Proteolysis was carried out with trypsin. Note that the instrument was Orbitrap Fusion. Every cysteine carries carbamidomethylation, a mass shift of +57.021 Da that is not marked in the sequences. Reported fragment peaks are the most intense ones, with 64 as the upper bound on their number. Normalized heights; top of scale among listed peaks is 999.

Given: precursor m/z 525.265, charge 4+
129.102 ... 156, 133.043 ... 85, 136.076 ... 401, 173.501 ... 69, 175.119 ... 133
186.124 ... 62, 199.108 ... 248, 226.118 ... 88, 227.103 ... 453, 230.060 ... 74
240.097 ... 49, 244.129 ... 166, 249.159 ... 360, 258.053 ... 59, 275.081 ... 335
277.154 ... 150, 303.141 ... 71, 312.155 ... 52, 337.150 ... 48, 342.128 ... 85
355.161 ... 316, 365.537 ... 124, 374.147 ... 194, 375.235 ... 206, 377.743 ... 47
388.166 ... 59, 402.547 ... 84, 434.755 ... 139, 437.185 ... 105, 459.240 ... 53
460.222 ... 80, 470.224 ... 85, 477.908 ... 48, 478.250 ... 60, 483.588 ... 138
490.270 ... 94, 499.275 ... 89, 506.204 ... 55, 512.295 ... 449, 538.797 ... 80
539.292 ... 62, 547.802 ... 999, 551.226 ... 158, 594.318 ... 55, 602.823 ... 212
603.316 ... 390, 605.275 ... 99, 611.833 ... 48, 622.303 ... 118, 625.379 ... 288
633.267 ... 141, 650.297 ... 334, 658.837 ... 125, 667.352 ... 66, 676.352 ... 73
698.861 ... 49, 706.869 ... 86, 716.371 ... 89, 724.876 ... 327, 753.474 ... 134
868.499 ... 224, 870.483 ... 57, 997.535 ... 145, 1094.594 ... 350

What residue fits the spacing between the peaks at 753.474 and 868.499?
The observed gap, 115.025, agrees with the residue mass of aspartate (D), 115.027.

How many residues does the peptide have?
17 residues in total.

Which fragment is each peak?
ion	m/z
y1 +R	175.119
y3 +TV	375.235
y4 +H	512.295
y5 +I	625.379
y6 +K	753.474
y7 +D	868.499
y7++	434.755
y8 +E	997.535
y8++	499.275
y9 +P	1094.594
y9++	547.802
y9+++	365.537
y10++ +Q	611.833
y11++ +E	676.352
y12++ +P	724.876
y12+++	483.588
b2 +YL	277.154
b3 +C	437.185
b4 +N	551.226
b5 +V	650.297
y8-H2O++	490.270
y9-H2O++	538.797
y9-NH3++	539.292
y10-H2O++	602.823
y10-NH3++	603.316
y11-H2O++	667.352
y12-NH3++	716.371
b5-NH3	633.267
a2	249.159
a5	622.303
PE-CO internal	199.108
QP internal	226.118
PE internal	227.103
DK internal	244.129
CN internal	275.081
PEQ-H2O internal	337.150
PED internal	342.128
PEQ internal	355.161
CNV internal	374.147
LCN internal	388.166
PEDK internal	470.224
Imm-C(cam)	133.043
Imm-Y	136.076

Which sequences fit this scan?
YLCNVPEQPEDKIHTVR
Match confidence: confident, 99%
Lower-ranked matches: none